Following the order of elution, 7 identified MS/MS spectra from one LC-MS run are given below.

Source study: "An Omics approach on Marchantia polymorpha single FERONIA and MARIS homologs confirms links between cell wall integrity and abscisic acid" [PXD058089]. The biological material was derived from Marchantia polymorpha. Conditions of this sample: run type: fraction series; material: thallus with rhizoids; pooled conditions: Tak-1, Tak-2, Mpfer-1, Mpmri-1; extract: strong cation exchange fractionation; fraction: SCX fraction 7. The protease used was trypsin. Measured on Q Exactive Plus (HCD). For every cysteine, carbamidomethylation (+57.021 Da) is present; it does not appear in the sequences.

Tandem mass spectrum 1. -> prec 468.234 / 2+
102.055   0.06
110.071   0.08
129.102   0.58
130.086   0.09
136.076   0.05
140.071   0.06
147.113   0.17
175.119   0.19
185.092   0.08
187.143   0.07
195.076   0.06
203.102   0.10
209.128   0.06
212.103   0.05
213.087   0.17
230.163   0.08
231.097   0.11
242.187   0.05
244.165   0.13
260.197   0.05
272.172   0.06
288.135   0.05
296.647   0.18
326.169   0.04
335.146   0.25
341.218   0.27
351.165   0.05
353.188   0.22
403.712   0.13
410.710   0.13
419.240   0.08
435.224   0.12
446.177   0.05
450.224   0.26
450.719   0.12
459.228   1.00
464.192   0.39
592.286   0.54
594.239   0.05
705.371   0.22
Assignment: ETIKECR - 99%
Backbone bonds with an ion: 6 of 6
Observed mass: 934.453 Da
Annotated peaks:
a1: 102.055
y1: 175.119
a2: 203.102
b2-H2O: 213.087
b2: 231.097
internal IK: 242.187
y4-NH3²⁺: 288.135
y4²⁺: 296.647
b3-H2O: 326.169
y2: 335.146
y5²⁺: 353.188
y6²⁺: 403.712
y3-H2O: 446.177
parent-H2O²⁺: 459.228
y3: 464.192
y4: 592.286
y5: 705.371

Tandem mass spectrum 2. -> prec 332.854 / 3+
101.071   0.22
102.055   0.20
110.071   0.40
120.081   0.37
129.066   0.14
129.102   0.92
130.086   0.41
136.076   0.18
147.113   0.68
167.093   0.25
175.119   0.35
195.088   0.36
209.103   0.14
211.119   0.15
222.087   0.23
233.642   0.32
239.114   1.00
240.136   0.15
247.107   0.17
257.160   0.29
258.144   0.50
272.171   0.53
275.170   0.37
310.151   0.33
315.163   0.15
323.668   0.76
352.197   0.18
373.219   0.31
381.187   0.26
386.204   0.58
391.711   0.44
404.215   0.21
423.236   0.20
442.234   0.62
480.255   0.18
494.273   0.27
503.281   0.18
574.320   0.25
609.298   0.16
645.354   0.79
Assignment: LTHAAVEQK - 99%
Backbone bonds with an ion: 8 of 8
Protein's organism: Marchantia polymorpha
Observed mass: 995.540 Da
Annotated peaks:
Q immonium: 101.071
E immonium: 102.055
H immonium: 110.071
y1-H2O: 129.102
y1-NH3: 130.086
y1: 147.113
internal HA: 209.103
internal TH-CO: 211.119
internal TH: 239.114
y2-H2O: 257.160
y2-NH3: 258.144
y2: 275.170
internal THA: 310.151
b3: 352.197
internal THAA: 381.187
y3-H2O: 386.204
y7²⁺: 391.711
y3: 404.215
b4: 423.236
y8²⁺: 442.234
b5: 494.273
y4: 503.281
y5: 574.320
y6: 645.354

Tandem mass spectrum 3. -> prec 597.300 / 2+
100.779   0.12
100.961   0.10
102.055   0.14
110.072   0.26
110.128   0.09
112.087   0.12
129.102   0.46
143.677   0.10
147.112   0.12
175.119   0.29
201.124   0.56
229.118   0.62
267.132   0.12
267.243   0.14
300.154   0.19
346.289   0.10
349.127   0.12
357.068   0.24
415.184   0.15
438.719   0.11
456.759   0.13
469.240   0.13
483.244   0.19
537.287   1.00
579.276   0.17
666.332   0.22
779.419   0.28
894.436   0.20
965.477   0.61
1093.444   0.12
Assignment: VEADLEPHQR - 99%
Backbone bonds with an ion: 6 of 9
Observed mass: 1192.585 Da
Annotated peaks:
E immonium: 102.055
H immonium: 110.072
R-NH3 immonium: 112.087
y1: 175.119
a2: 201.124
b2: 229.118
b3: 300.154
b4: 415.184
y7-H2O²⁺: 438.719
y8²⁺: 483.244
y4: 537.287
y5: 666.332
y6: 779.419
y7: 894.436
y8: 965.477

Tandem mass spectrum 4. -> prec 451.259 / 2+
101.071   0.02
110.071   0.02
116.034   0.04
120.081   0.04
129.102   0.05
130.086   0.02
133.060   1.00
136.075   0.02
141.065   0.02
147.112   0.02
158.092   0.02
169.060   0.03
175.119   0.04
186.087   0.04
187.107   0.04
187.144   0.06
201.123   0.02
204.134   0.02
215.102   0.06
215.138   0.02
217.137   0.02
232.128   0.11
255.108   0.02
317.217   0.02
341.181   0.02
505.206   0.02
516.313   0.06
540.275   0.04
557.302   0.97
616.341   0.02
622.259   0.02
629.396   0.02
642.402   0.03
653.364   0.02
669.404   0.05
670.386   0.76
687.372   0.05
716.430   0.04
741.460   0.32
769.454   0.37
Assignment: RVVSDIVN - 90%
Backbone bonds with an ion: 3 of 7
Protein's organism: Marchantia polymorpha
Observed mass: 900.503 Da
Annotated peaks:
y1-NH3: 116.034
y1: 133.060
internal VS: 187.107
y2-NH3: 215.102
y2: 232.128
b5-NH3: 540.275
b5: 557.302
b6-NH3: 653.364
b6: 670.386
a7: 741.460
b7: 769.454

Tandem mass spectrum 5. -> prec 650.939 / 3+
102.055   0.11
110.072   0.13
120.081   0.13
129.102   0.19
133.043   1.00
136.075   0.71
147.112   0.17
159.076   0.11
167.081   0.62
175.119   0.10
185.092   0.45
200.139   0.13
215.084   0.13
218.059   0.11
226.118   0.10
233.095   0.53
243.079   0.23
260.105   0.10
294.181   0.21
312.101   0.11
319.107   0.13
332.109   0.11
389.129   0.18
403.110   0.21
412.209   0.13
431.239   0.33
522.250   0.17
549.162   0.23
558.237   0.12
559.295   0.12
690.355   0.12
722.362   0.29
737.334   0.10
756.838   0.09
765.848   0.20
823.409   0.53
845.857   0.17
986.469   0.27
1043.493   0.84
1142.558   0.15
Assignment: EMCGTDDVGYTYQHFK - 99%
Backbone bonds with an ion: 12 of 15
Protein's organism: Marchantia polymorpha
Observed mass: 1949.795 Da
Annotated peaks:
a1: 102.055
H immonium: 110.072
F immonium: 120.081
y1-H2O: 129.102
C(cam) immonium: 133.043
Y immonium: 136.075
y1: 147.112
internal GT: 159.076
internal CG: 218.059
a2: 233.095
b2-H2O: 243.079
y2: 294.181
internal CGT: 319.107
internal TDD: 332.109
internal GTDD: 389.129
b3-H2O: 403.110
y6²⁺: 412.209
y3: 431.239
y8²⁺: 522.250
y4: 559.295
y5: 722.362
y12²⁺: 737.334
y13-H2O²⁺: 756.838
y13²⁺: 765.848
y6: 823.409
y14²⁺: 845.857
y7: 986.469
y8: 1043.493
y9: 1142.558

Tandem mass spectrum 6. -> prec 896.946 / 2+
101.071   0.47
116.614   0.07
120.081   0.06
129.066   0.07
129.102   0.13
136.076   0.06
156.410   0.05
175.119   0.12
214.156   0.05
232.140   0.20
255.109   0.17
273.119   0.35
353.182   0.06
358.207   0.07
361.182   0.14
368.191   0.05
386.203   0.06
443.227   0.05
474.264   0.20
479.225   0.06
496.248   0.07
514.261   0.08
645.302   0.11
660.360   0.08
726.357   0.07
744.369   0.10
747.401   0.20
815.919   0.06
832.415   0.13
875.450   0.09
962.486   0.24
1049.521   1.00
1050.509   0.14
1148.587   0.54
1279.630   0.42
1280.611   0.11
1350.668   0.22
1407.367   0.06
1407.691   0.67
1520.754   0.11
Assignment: GSQIGAMVSSQSSVIEGR - 99%
Backbone bonds with an ion: 14 of 17
Observed mass: 1791.877 Da
Annotated peaks:
Q immonium: 101.071
internal GA: 129.066
y1: 175.119
y2: 232.140
b3-H2O: 255.109
b3: 273.119
a4: 358.207
y3: 361.182
b4-H2O: 368.191
b4: 386.203
b5: 443.227
y4: 474.264
b6-H2O: 496.248
b6: 514.261
b7: 645.302
y6: 660.360
b8-H2O: 726.357
b8: 744.369
y7: 747.401
y16-H2O²⁺: 815.919
y8: 875.450
y9: 962.486
y10: 1049.521
y11: 1148.587
y12: 1279.630
y13: 1350.668
y14: 1407.691

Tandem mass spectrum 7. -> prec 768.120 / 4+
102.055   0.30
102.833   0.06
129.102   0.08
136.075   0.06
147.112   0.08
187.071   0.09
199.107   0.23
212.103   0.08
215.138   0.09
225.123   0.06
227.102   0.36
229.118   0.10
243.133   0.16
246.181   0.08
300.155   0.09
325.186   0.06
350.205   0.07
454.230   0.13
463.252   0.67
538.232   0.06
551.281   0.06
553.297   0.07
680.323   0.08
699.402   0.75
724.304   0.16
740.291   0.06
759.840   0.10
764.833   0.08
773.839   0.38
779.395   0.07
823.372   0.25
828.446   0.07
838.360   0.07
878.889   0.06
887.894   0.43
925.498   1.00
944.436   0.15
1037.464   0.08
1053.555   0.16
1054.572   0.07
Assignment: DKFM[Oxidation]SDGKEETYVVELEGAPEPNIEVK - 99%
Backbone bonds with an ion: 14 of 26
Observed mass: 3068.451 Da
Annotated peaks:
E immonium: 102.055
y1-H2O: 129.102
Y immonium: 136.075
y1: 147.112
internal EG: 187.071
internal PN: 212.103
internal EL-CO: 215.138
internal EL-H2O: 225.123
b2-NH3: 227.102
internal VE: 229.118
internal EL: 243.133
y2: 246.181
internal LEG: 300.155
internal PNI: 325.186
y6²⁺: 350.205
internal EPNI: 454.230
y8²⁺: 463.252
b4: 538.232
internal PEPNI: 551.281
internal PNIEV: 553.297
internal PEPNIE: 680.323
y6: 699.402
b12²⁺: 724.304
b6: 740.291
b13-H2O²⁺: 764.833
b13²⁺: 773.839
b14²⁺: 823.372
y7: 828.446
b15-H2O²⁺: 878.889
b15²⁺: 887.894
y8: 925.498
b16²⁺: 944.436
b18²⁺: 1037.464
y10: 1053.555